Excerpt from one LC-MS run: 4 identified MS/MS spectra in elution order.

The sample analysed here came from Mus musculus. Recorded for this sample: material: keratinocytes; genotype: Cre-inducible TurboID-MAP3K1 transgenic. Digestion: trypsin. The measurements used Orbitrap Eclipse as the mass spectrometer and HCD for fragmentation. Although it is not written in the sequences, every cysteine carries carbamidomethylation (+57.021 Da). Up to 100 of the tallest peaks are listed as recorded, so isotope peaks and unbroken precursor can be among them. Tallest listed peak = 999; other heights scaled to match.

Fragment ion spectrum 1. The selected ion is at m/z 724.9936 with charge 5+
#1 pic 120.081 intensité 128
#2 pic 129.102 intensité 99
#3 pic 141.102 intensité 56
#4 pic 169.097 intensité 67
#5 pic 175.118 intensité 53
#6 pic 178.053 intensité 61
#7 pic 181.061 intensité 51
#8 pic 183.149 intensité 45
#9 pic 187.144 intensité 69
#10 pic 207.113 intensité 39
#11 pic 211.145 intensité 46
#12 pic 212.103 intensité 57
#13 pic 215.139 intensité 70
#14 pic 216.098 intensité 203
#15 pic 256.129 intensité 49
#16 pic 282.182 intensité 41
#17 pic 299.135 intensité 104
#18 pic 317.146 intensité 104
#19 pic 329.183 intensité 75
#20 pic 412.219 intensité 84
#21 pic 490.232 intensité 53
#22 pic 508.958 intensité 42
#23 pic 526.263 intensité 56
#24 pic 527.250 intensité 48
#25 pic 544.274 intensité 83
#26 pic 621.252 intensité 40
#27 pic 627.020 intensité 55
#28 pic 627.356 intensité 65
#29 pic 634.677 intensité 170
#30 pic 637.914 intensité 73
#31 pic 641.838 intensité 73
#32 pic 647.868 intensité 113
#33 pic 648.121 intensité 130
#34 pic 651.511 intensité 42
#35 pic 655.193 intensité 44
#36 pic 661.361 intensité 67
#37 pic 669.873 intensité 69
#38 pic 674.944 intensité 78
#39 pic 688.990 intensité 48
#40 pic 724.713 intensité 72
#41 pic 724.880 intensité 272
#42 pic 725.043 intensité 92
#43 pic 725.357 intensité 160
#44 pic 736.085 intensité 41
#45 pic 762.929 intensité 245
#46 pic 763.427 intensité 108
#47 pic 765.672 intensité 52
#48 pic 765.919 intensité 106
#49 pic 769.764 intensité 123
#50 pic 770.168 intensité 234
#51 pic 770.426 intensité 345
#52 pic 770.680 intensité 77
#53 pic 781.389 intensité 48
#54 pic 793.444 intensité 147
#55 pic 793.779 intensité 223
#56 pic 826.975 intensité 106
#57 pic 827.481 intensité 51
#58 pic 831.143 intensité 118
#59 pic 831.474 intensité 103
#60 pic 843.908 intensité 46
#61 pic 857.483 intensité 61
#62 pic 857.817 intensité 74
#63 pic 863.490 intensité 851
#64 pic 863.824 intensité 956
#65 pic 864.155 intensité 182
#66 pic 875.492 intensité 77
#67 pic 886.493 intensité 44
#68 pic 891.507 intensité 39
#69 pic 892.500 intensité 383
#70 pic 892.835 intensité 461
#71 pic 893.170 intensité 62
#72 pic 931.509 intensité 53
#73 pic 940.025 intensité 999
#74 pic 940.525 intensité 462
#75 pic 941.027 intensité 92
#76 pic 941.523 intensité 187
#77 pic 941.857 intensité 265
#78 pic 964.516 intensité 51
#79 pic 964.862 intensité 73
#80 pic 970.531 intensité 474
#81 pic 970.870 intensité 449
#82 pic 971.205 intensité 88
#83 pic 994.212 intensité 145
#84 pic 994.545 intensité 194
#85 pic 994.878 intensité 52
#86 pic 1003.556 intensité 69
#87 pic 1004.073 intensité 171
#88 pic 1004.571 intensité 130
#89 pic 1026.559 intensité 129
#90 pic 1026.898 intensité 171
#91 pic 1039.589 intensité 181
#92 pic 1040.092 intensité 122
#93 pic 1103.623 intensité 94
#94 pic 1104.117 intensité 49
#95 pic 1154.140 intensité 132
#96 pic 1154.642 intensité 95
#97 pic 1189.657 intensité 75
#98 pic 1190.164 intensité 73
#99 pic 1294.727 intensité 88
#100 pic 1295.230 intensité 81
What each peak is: [(175.12, "y1"), (762.93, "y13 2+"), (508.96, "y13 3+"), (826.98, "y14 2+"), (891.51, "y15 2+"), (940.03, "y16 2+"), (627.02, "y16 3+"), (1004.07, "y17 2+"), (1039.59, "y18 2+"), (1103.62, "y19 2+"), (736.09, "y19 3+"), (1154.14, "y20 2+"), (769.76, "y20 3+"), (1189.66, "y21 2+"), (793.44, "y21 3+"), (831.14, "y22 3+"), (1294.73, "y23 2+"), (863.49, "y23 3+"), (892.50, "y24 3+"), (970.53, "y26 3+"), (994.21, "y27 3+"), (1026.56, "y28 3+"), (216.10, "b2"), (317.15, "b3"), (544.27, "b5"), (931.51, "y16-NH3 2+"), (299.14, "b3-H2O"), (412.22, "b4-H2O"), (526.26, "b5-H2O"), (527.25, "b5-NH3"), (781.39, "b8-H2O"), (141.10, "internal PA-CO"), (169.10, "internal PA"), (183.15, "internal PL-CO"), (187.14, "internal TL-CO"), (211.15, "internal PL"), (212.10, "internal NP"), (215.14, "internal TL"), (256.13, "internal PAS"), (282.18, "internal PLA"), (329.18, "internal TLN"), (490.23, "internal PASFS"), (120.08, "immonium F"), (627.36, "y16 3+ 13C"), (763.43, "y13 2+ 13C"), (793.78, "y21 3+ 13C"), (827.48, "y14 2+ 13C"), (831.47, "y22 3+ 13C"), (863.82, "y23 3+ 13C"), (864.16, "y23 3+ 13C2"), (892.84, "y24 3+ 13C"), (893.17, "y24 3+ 13C2"), (940.53, "y16 2+ 13C"), (941.03, "y16 2+ 13C2"), (941.52, "y16 2+ 13C3"), (970.87, "y26 3+ 13C"), (971.21, "y26 3+ 13C2"), (994.55, "y27 3+ 13C"), (994.88, "y27 3+ 13C2"), (1004.57, "y17 2+ 13C"), (1026.90, "y28 3+ 13C"), (1040.09, "y18 2+ 13C"), (1104.12, "y19 2+ 13C"), (1154.64, "y20 2+ 13C"), (1190.16, "y21 2+ 13C"), (1295.23, "y23 2+ 13C")]
Call: SQTLNPASFSPLATQAKPEKPSTLQRPQETVIR
ID confidence: 99%
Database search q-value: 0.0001
Species: Mus musculus
Residues the ladder does not order: S1-Q2, L4-N5, S8-F9, P21-I32

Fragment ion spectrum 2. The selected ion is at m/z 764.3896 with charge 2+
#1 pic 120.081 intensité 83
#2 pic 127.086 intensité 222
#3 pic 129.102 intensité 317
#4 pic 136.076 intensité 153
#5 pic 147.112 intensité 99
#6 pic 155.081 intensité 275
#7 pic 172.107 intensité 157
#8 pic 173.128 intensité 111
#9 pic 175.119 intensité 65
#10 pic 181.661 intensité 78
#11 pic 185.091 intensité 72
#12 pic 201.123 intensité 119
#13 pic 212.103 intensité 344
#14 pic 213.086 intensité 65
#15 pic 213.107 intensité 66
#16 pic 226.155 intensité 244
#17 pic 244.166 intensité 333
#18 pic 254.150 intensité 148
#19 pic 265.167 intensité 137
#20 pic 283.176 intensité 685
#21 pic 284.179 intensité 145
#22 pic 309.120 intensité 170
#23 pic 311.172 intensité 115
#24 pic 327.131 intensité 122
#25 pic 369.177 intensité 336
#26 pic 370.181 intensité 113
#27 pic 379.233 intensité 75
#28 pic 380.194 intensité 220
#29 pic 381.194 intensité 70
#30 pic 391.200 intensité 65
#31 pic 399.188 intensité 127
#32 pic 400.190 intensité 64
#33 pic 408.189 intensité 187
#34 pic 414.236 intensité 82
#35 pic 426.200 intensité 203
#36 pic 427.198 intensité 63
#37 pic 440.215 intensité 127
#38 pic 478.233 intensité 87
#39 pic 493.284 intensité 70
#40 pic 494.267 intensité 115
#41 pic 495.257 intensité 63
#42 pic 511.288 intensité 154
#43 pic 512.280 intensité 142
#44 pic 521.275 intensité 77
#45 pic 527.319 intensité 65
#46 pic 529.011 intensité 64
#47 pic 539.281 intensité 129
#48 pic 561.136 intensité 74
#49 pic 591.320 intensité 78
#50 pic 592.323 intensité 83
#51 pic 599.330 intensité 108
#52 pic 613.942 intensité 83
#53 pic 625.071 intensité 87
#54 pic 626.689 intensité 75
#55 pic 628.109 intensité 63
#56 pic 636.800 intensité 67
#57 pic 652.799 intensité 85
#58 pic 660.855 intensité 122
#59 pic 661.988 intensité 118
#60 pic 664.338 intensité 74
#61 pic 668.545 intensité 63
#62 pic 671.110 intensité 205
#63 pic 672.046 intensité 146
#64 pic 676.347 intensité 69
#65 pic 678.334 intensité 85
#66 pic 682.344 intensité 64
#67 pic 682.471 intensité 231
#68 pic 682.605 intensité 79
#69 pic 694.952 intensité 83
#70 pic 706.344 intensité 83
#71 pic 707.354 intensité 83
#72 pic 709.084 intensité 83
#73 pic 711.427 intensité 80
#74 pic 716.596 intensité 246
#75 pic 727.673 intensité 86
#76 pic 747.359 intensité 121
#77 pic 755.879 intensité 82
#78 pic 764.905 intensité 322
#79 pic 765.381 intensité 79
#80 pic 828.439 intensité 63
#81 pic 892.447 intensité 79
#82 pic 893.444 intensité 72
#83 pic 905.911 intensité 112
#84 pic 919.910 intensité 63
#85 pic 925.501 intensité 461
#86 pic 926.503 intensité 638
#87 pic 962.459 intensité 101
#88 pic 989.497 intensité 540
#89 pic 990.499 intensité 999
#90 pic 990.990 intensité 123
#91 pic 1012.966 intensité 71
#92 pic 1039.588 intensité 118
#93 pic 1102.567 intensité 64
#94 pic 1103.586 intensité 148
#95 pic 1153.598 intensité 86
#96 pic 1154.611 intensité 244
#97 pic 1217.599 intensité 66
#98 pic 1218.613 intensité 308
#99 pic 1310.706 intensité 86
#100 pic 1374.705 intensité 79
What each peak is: [(147.11, "y1"), (244.17, "y2"), (391.20, "y3"), (478.23, "y4"), (591.32, "y5"), (706.34, "y6"), (892.45, "y8"), (989.50, "y9"), (495.26, "y9 2+"), (1102.57, "y10"), (1217.60, "y11"), (155.08, "b2"), (212.10, "b3"), (311.17, "b4"), (426.20, "b5"), (539.28, "b6"), (129.10, "y1-H2O"), (226.16, "y2-H2O"), (414.24, "y4-CH4SO"), (527.32, "y5-CH4SO"), (925.50, "y9-CH4SO"), (408.19, "b5-H2O"), (521.28, "b6-H2O"), (127.09, "a2"), (283.18, "a4"), (511.29, "a6"), (755.88, "parent-NH3 2+"), (254.15, "internal PGV"), (369.18, "internal PGVD"), (399.19, "internal PSVD"), (213.11, "b3 13C"), (284.18, "a4 13C"), (370.18, "internal PGVD 13C"), (400.19, "internal PSVD 13C"), (893.44, "y8 13C")]
Call: GPGVDLPSVDLSM(ox)PK
ID confidence: 99%
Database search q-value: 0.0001
Species: Mus musculus
Residues the ladder does not order: G1-P2, S8-V9

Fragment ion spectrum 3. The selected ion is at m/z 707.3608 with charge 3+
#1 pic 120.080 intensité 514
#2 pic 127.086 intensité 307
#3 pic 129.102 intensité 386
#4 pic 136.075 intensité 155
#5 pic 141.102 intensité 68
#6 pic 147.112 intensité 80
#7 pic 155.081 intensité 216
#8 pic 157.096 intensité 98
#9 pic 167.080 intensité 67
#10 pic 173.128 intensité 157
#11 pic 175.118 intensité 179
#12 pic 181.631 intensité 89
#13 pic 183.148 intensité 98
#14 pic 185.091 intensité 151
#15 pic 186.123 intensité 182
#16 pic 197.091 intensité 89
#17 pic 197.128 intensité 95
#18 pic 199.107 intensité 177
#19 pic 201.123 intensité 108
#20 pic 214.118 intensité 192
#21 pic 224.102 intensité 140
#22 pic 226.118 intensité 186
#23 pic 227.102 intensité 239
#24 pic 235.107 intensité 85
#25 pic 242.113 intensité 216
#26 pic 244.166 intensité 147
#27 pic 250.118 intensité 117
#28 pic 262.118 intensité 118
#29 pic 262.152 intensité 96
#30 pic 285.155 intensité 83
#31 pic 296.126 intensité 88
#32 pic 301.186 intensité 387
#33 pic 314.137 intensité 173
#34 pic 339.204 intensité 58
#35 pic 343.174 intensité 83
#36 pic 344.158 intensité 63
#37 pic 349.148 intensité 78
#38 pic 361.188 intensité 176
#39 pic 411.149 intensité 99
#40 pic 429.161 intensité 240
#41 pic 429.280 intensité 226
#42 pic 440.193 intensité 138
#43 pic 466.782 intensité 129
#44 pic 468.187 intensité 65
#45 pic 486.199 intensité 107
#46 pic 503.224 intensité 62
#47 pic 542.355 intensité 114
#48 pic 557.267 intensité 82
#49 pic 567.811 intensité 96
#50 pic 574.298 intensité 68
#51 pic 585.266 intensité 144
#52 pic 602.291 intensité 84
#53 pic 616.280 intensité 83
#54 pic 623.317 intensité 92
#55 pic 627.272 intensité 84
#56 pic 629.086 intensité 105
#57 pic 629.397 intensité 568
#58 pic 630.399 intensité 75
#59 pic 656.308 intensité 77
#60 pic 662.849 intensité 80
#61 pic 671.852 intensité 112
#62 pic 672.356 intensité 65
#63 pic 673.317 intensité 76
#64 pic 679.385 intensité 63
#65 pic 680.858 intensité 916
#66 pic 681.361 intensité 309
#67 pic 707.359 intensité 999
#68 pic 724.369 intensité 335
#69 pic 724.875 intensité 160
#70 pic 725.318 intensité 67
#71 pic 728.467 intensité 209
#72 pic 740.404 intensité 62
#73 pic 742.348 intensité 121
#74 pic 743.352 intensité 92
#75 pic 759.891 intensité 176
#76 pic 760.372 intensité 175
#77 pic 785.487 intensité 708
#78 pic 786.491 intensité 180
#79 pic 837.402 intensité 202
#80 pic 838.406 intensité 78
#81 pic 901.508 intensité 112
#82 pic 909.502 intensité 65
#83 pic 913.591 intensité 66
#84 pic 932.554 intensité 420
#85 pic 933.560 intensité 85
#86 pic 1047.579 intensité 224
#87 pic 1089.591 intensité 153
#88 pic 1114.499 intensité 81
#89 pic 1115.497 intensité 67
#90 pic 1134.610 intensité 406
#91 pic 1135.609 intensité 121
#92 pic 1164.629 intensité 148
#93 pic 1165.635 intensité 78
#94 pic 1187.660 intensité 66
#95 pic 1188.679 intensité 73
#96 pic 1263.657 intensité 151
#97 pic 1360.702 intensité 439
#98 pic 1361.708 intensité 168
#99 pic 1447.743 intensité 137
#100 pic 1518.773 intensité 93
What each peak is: [(147.11, "y1"), (244.17, "y2"), (301.19, "y3"), (429.28, "y4"), (629.40, "y6"), (728.47, "y7"), (785.49, "y8"), (932.55, "y9"), (466.78, "y9 2+"), (1047.58, "y10"), (1134.61, "y11"), (567.81, "y11 2+"), (1263.66, "y12"), (1360.70, "y13"), (680.86, "y13 2+"), (1447.74, "y14"), (724.37, "y14 2+"), (1518.77, "y15"), (759.89, "y15 2+"), (155.08, "b2"), (242.11, "b3"), (503.22, "b5"), (602.29, "b6"), (129.10, "y1-H2O"), (671.85, "y13-H2O 2+"), (224.10, "b3-H2O"), (486.20, "b5-NH3"), (585.27, "b6-NH3"), (656.31, "b7-NH3"), (742.35, "b8-H2O"), (127.09, "a2"), (214.12, "a3"), (574.30, "a6"), (707.36, "parent 3+"), (157.10, "internal GV"), (167.08, "internal PS-H2O"), (173.13, "internal SL-CO"), (185.09, "internal PS"), (186.12, "internal KG"), (199.11, "internal PE-CO"), (201.12, "internal SL"), (227.10, "internal PE"), (235.11, "internal SF"), (262.12, "internal FN"), (285.16, "internal NVA"), (349.15, "internal SFN"), (361.19, "internal FNV"), (429.16, "internal PESD"), (120.08, "immonium F"), (630.40, "y6 13C"), (672.36, "y13-H2O 2+ 13C"), (681.36, "y13 2+ 13C"), (724.88, "y14 2+ 13C"), (743.35, "b8-H2O 13C"), (786.49, "y8 13C"), (933.56, "y9 13C"), (1135.61, "y11 13C"), (1361.71, "y13 13C")]
Call: GPSFNVASPESDFGVSLKGPK
ID confidence: 99%
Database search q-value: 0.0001
Species: Mus musculus
Residues the ladder does not order: G1-P2, F4-N5, S16-L17

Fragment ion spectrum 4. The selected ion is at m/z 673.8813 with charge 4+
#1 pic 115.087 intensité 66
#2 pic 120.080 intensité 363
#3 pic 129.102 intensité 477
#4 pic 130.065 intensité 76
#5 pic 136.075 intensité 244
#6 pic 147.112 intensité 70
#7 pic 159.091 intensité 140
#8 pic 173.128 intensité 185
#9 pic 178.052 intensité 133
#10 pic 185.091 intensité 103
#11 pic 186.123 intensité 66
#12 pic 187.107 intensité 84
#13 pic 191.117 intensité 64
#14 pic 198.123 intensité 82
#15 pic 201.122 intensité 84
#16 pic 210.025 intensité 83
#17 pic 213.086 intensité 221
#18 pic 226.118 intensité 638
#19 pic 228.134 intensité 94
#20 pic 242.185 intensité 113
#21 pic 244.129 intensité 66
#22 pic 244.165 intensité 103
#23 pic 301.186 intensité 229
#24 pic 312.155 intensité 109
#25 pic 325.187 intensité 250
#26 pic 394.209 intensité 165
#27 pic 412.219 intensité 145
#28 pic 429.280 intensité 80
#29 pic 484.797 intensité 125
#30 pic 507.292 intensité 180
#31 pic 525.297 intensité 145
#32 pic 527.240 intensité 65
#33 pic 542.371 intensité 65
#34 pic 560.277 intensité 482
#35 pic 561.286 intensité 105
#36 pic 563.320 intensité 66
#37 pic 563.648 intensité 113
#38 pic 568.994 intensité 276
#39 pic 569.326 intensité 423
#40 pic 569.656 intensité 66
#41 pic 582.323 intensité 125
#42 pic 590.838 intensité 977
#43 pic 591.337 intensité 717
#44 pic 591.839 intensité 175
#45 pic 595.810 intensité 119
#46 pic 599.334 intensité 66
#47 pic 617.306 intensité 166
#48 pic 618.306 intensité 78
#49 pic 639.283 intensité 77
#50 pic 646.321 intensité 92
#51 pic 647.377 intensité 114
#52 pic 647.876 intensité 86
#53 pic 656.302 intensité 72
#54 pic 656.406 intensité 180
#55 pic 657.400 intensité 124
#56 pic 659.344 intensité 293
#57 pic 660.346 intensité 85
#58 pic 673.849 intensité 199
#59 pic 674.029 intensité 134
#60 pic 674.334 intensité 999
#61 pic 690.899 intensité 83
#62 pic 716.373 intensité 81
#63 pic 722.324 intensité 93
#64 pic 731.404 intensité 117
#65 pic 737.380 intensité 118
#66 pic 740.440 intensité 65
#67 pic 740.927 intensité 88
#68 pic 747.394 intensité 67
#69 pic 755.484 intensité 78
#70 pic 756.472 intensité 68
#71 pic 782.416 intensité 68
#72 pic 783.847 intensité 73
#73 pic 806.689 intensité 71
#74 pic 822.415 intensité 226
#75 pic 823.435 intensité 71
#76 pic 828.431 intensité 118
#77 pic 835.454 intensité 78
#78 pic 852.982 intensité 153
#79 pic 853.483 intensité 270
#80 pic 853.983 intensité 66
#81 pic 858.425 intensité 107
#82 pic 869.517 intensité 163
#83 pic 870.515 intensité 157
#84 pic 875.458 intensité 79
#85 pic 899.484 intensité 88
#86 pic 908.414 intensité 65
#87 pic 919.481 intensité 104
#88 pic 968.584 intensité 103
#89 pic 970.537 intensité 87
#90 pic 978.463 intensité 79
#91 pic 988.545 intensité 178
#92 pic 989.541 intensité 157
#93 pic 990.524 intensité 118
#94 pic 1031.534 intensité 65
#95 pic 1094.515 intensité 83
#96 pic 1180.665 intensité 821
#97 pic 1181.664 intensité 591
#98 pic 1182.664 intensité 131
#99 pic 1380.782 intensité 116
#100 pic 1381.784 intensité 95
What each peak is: [(147.11, "y1"), (244.17, "y2"), (301.19, "y3"), (429.28, "y4"), (542.37, "y5"), (656.41, "y6"), (755.48, "y7"), (869.52, "y8"), (968.58, "y9"), (484.80, "y9 2+"), (1180.67, "y11"), (590.84, "y11 2+"), (647.38, "y12 2+"), (1380.78, "y13"), (690.90, "y13 2+"), (852.98, "y16 2+"), (568.99, "y16 3+"), (242.19, "b2"), (731.40, "b7"), (988.55, "b10"), (129.10, "y1-H2O"), (582.32, "y11-NH3 2+"), (899.48, "b9-H2O"), (970.54, "b10-H2O"), (312.16, "internal PDV"), (325.19, "internal PQV"), (412.22, "internal PQVS"), (120.08, "immonium F"), (569.33, "y16 3+ 13C"), (569.66, "y16 3+ 13C2"), (591.34, "y11 2+ 13C"), (591.84, "y11 2+ 13C2"), (647.88, "y12 2+ 13C"), (853.48, "y16 2+ 13C"), (853.98, "y16 2+ 13C2"), (870.52, "y8 13C"), (989.54, "b10 13C"), (1181.66, "y11 13C"), (1182.66, "y11 13C2"), (1381.78, "y13 13C")]
Call: IKAPSFSVSAPQVSIPDVNVNLKGPK
ID confidence: 99%
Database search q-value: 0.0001
Species: Mus musculus
Residues the ladder does not order: I1-K2, A3-S7, V8-A10, P11-V13, P16-D17